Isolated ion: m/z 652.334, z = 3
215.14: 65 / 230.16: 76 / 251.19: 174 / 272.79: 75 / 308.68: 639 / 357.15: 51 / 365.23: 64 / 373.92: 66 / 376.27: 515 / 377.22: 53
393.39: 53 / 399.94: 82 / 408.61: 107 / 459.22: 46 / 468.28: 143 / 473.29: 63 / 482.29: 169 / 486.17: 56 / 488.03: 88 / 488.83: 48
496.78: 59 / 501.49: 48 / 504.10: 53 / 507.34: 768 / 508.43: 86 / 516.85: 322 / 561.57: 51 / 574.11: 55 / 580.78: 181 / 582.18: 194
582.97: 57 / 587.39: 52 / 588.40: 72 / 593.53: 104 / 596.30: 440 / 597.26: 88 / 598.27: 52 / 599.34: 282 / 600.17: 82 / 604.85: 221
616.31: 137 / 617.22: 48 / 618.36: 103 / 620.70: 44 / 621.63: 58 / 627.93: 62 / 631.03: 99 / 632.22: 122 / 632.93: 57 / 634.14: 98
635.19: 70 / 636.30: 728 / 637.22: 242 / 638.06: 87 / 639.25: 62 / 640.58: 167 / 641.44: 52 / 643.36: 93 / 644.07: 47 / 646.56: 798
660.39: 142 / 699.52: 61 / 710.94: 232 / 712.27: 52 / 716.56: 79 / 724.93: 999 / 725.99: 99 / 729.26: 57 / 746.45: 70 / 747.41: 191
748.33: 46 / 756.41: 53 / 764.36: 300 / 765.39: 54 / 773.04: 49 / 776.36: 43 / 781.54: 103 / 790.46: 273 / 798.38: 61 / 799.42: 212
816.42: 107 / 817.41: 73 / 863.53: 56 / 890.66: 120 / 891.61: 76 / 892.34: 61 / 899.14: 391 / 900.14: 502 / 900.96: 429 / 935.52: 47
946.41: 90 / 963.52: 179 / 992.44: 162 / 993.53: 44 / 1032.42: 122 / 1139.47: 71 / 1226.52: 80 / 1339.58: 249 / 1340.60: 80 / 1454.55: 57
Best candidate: [TMT6plex]-RDDLSFC[Nethylmaleimide]QEMK[TMT6plex] (prob. 99%)
Elemental formula: C78[13C]8H137N19[15N]2O26S2; Backbone bonds with an ion: 9 of 10; Protein: Neurofibromin (Nf1, Q04690); Organism: Mus musculus; Neutral mass: 1953.980 Da; Residues the ladder does not order: R1-D2
Interpreted peaks: 376.27 y1; 507.34 y2; 636.30 y3; 764.36 y4; 992.44 y5; 496.78 y5++; 1139.47 y6; 1226.52 y7; 1339.58 y8; 251.19 b2++; 616.31 b3; 308.68 b3++; 729.26 b4; 365.23 b4++; 816.42 b5; 408.61 b5++; 963.52 b6; 482.29 b6++; 596.30 b7++; 660.39 b8++; 724.93 b9++; 790.46 b10++; 618.36 y3-H2O; 746.45 y4-H2O; 747.41 y4-NH3; 604.85 y7-H2O++; 776.36 y10-H2O++; 599.34 b3-NH3; 798.38 b5-H2O; 799.42 b5-NH3; 946.41 b6-NH3; 781.54 b10-H2O++; 588.40 a3; 646.56 prec-H2O+++; 377.22 y1 isotope; 508.43 y2 isotope; 600.17 b3-NH3 isotope; 617.22 b3 isotope; 637.22 y3 isotope; 748.33 y4-NH3 isotope; 765.39 y4 isotope; 993.53 y5 isotope; 1340.60 y8 isotope

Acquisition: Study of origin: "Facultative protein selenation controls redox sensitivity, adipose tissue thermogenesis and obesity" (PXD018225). Source species: Mus musculus. The enzyme used for digestion was trypsin. Instrument: LTQ Orbitrap Velos, CID. Expect fragment mass errors of up to 0.5 m/z.